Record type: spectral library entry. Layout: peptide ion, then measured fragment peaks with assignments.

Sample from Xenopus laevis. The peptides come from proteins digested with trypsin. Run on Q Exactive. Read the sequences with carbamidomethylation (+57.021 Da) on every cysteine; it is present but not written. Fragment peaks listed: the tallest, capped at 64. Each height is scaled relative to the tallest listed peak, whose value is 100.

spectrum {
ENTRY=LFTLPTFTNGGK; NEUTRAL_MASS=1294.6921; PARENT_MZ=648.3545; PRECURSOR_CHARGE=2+
m/z, Relative, label
91.055, 4, 
99.045, 17, 
101.071, 6, 
102.056, 7, 
103.054, 5, 
104.053, 4, 
110.072, 18, 
111.044, 7, 
115.022, 4, 
115.087, 4, 
120.081, 100, imm. F
129.102, 34, y1-H2O
130.087, 10, y1-NH3
131.070, 6, 
133.086, 37, 
136.076, 29, 
141.102, 5, 
143.118, 6, 
147.113, 11, y1
155.070, 9, 
158.092, 5, 
159.091, 5, 
159.112, 17, 
160.043, 5, 
169.097, 5, 
169.133, 11, 
171.113, 5, PT-CO internal
173.129, 10, 
175.119, 10, 
177.114, 7, 
178.053, 14, 
181.097, 4, PT-H2O internal
183.112, 5, 
183.150, 6, 
185.164, 7, 
187.108, 11, y2-NH3
187.144, 12, TL-CO internal
191.118, 6, 
197.129, 6, TL-H2O internal
199.108, 4, PT internal
201.124, 19, 
207.113, 4, 
210.025, 8, 
215.103, 4, 
215.139, 5, TL internal
221.129, 6, FT-CO internal
226.118, 4, 
229.118, 6, 
231.114, 10, FT-H2O internal
233.165, 49, a2
249.124, 10, FT internal
261.159, 37, b2
316.202, 8, 
318.181, 4, 
344.197, 37, b3-H2O
362.207, 21, b3
375.197, 9, y4
411.211, 5, y8++
429.286, 9, 
476.242, 6, y5
501.278, 4, 
623.312, 5, y6
724.359, 5, y7
821.413, 20, y8
}
Probability correct: 95%

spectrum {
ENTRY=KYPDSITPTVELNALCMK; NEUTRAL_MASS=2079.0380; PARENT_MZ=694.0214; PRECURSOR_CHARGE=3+
m/z, Relative, label
147.113, 25, y1
155.070, 12, 
171.113, 33, TP-CO internal
173.129, 95, SI-CO internal
181.097, 48, TP-H2O internal
183.113, 7, SI-H2O internal
186.087, 7, NA internal
197.128, 12, IT-H2O internal
199.108, 22, TP internal
201.123, 26, SI internal
213.087, 25, PD internal
215.139, 13, IT internal
216.080, 22, 
228.134, 15, LN internal
229.118, 12, VE internal
241.082, 11, 
247.144, 6, 
260.143, 6, y2-H2O
264.082, 11, CM-CO internal
274.122, 14, LC internal
278.153, 39, y2
280.165, 16, 
282.108, 29, PDS-H2O internal
282.144, 14, 
292.078, 13, CM internal
292.165, 13, b2
299.171, 33, LNA internal
300.119, 33, PDS internal
339.166, 18, 
345.159, 15, ALC internal
367.197, 18, 
369.140, 18, 
383.194, 7, 
385.207, 18, 
395.189, 22, 
410.203, 11, 
413.201, 26, PDSI internal
421.159, 6, y3-NH3
427.219, 16, PTVE internal
438.184, 100, y3
459.202, 12, NALC internal
496.234, 22, 
514.253, 19, PDSIT internal
551.268, 50, y4
591.279, 6, b5
622.306, 48, y5
646.342, 29, 
704.361, 18, b6
719.319, 12, y6-NH3
736.347, 63, y6
777.424, 10, 
787.400, 28, b7-H2O
788.390, 6, 
805.405, 30, b7
806.418, 14, 
849.431, 38, y7
856.476, 22, 
960.469, 10, y8-H2O
978.479, 29, y8
984.572, 11, 
985.504, 30, b9-H2O
1003.509, 13, b9
1077.544, 15, y9
1103.588, 6, 
}
Probability correct: 99%

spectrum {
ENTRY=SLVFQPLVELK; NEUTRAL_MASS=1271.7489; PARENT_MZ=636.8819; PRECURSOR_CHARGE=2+
m/z, Relative, label
89.060, 27, 
92.017, 4, 
95.050, 3, 
97.011, 2, 
99.044, 1, 
101.071, 8, imm. Q
103.055, 1, 
110.072, 3, 
111.044, 4, 
115.022, 1, 
117.001, 5, 
119.016, 2, 
120.081, 33, imm. F
123.989, 3, 
128.107, 3, 
129.102, 9, y1-H2O
130.086, 5, y1-NH3
133.086, 21, 
136.076, 5, 
147.113, 8, y1
150.988, 1, 
160.043, 3, 
165.102, 8, 
173.128, 100, a2
175.119, 1, 
177.112, 3, 
178.053, 10, 
183.149, 8, PL-CO internal
185.165, 4, LV-CO internal
199.180, 2, 
201.123, 90, b2
210.025, 19, 
211.144, 10, PL internal
212.041, 1, 
213.160, 2, LV internal
215.139, 1, 
219.149, 17, VF-CO internal
227.174, 1, 
229.118, 3, VE internal
247.144, 8, VF internal
255.170, 8, 
259.108, 2, 
260.197, 9, y2
276.134, 12, FQ internal
282.181, 2, b3-H2O
300.192, 16, b3
310.212, 6, PLV internal
342.201, 1, LVE internal
371.229, 9, y3-H2O
375.200, 3, VFQ internal
389.240, 5, y3
393.250, 5, 
404.749, 3, y7-H2O++
411.262, 2, 
421.244, 4, 
439.254, 10, PLVE internal
488.307, 5, y4
524.345, 2, 
552.338, 5, PLVEL internal
601.391, 1, y5
698.443, 23, y6
808.487, 2, y7-H2O
809.483, 7, y7-NH3
973.565, 3, y8
}
Probability correct: 99%

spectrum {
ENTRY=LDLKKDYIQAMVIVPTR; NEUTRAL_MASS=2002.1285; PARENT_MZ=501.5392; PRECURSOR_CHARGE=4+
m/z, Relative, label
141.101, 1, 
147.113, 1, 
155.081, 2, 
158.093, 5, y1-NH3
159.092, 2, 
171.113, 2, PT-CO internal
172.108, 2, QA-CO internal
175.090, 3, AM-CO internal
175.119, 40, y1
181.097, 1, PT-H2O internal
182.092, 2, 
183.113, 6, 
185.165, 3, 
187.113, 8, y3++
197.129, 1, VP internal
198.124, 1, 
199.108, 6, PT internal
199.179, 1, 
200.103, 2, QA internal
201.123, 7, a2
203.085, 2, AM internal
203.121, 3, MV-CO internal
215.139, 2, 
216.135, 2, 
217.134, 1, 
225.123, 1, 
226.119, 1, 
229.118, 10, b2
231.115, 1, MV internal
242.126, 2, 
242.150, 3, IQ internal
242.185, 2, LK internal
243.133, 2, 
249.160, 1, 
255.148, 1, 
258.157, 2, y2-H2O
259.139, 5, y2-NH3
260.197, 1, 
276.165, 12, y2
279.096, 2, DY internal
286.150, 1, 
293.171, 1, 
311.182, 13, 
313.187, 2, IQA internal
329.194, 2, 
338.186, 1, 
355.208, 6, y3-H2O
356.191, 13, y3-NH3
371.676, 1, 
373.219, 100, y3
472.287, 21, y4
481.287, 1, 
529.784, 1, 
585.373, 13, y5
647.389, 2, 
684.435, 2, y6
750.418, 2, 
797.163, 1, 
876.484, 2, b7
989.557, 2, b8
1058.566, 2, 
1076.558, 1, 
}
Probability correct: 99%